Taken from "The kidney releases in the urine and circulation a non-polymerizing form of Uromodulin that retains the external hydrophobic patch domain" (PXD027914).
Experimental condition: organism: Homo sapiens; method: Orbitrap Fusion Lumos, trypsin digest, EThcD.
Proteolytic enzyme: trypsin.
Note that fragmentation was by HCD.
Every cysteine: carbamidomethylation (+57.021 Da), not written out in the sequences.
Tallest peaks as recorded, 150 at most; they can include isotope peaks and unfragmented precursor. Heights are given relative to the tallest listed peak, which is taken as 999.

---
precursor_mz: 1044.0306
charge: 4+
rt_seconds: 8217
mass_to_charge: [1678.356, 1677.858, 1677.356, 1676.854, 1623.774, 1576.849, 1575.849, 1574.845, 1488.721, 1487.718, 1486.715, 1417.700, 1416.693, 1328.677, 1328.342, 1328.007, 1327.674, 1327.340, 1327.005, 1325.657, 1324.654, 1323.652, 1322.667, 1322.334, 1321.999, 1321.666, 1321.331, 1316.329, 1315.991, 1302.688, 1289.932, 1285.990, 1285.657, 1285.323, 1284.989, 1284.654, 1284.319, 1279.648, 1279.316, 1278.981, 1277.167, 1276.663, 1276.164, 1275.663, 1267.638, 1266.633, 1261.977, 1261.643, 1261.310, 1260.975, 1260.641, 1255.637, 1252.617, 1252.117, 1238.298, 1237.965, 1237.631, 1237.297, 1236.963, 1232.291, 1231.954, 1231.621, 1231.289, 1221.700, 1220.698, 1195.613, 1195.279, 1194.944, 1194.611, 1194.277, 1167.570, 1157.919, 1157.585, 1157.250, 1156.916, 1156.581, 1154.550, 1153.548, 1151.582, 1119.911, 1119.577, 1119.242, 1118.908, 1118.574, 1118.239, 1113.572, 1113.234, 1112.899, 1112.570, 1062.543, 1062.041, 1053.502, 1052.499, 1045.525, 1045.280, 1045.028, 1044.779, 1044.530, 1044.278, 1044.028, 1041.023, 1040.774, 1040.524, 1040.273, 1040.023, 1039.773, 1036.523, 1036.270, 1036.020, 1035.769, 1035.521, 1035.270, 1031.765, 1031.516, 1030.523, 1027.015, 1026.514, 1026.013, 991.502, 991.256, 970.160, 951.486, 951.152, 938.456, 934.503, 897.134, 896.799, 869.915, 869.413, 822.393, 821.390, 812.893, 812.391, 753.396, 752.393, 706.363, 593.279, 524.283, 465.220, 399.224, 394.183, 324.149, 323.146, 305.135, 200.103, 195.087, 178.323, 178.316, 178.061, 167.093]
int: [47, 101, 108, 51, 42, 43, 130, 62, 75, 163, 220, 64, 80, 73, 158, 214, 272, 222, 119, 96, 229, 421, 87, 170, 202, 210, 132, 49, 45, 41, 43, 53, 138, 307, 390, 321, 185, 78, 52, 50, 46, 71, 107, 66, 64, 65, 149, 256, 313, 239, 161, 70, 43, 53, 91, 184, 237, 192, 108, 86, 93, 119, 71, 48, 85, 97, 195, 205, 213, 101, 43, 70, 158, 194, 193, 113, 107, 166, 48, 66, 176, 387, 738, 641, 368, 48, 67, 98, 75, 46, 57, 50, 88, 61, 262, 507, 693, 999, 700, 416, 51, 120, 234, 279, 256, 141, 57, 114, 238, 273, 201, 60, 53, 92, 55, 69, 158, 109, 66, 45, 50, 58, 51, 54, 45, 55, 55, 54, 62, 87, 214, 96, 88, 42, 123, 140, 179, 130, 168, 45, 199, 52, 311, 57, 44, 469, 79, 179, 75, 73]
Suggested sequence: GHQAAQLDPLGLWQRPAPADLSINHYGLTNADLDTTFR, probability 99%
Calculated mass: 4172.0828 Da
Precursor error: +2.5 ppm
Intensity explained: 72%
Bonds covered: 20 of 37
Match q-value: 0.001
Measured neutral mass: 4172.093 Da
Fragment assignments:
ion	m/z
y4	524.28
y6	752.39
y8	938.46
y9	1052.50
y10	1153.55
y11	1266.63
y12	1323.65
y13	1486.72
y14	1623.77
y14++	812.39
y15++	869.41
y18++	1026.01
y21++	1167.57
y30++	1676.85
y30+++	1118.24
y31+++	1156.58
y32+++	1194.28
y33+++	1236.96
y34+++	1260.64
y35+++	1284.32
y36+++	1327.01
b2	195.09
b3	323.15
b4	394.18
b5	465.22
b6	593.28
b7	706.36
b8	821.39
b10	1031.52
b20++	1062.04
b24++	1275.66
b3-H2O	305.14
a2	167.09
parent-NH3++++	1039.77
parent++++	1044.03
QA internal	200.10
b3 isotope	324.15
y6 isotope	753.40
y14++ isotope	812.89
b8 isotope	822.39
y15++ isotope	869.92
y18++ isotope	1026.51
y18++ 2nd isotope	1027.02
parent-NH3++++ isotope	1040.02
parent-NH3++++ 2nd isotope	1040.27
parent-NH3++++ 3rd isotope	1040.52
parent++++ isotope	1044.28
parent++++ 2nd isotope	1044.53
parent++++ 3rd isotope	1044.78
y9 isotope	1053.50
b20++ isotope	1062.54
y30+++ isotope	1118.57
y30+++ 2nd isotope	1118.91
y30+++ 3rd isotope	1119.24
y10 isotope	1154.55
y31+++ isotope	1156.92
y31+++ 2nd isotope	1157.25
y31+++ 3rd isotope	1157.59
y32+++ isotope	1194.61
y32+++ 2nd isotope	1194.94
y32+++ 3rd isotope	1195.28
y33+++ isotope	1237.30
y33+++ 2nd isotope	1237.63
y33+++ 3rd isotope	1237.97
y34+++ isotope	1260.98
y34+++ 2nd isotope	1261.31
y34+++ 3rd isotope	1261.64
y11 isotope	1267.64
b24++ isotope	1276.16
b24++ 2nd isotope	1276.66
b24++ 3rd isotope	1277.17
y35+++ isotope	1284.65
y35+++ 2nd isotope	1284.99
y35+++ 3rd isotope	1285.32
y12 isotope	1324.65
y12 2nd isotope	1325.66
y36+++ isotope	1327.34
y36+++ 2nd isotope	1327.67
y36+++ 3rd isotope	1328.01
y13 isotope	1487.72
y13 2nd isotope	1488.72
y30++ isotope	1677.36
y30++ 2nd isotope	1677.86
y30++ 3rd isotope	1678.36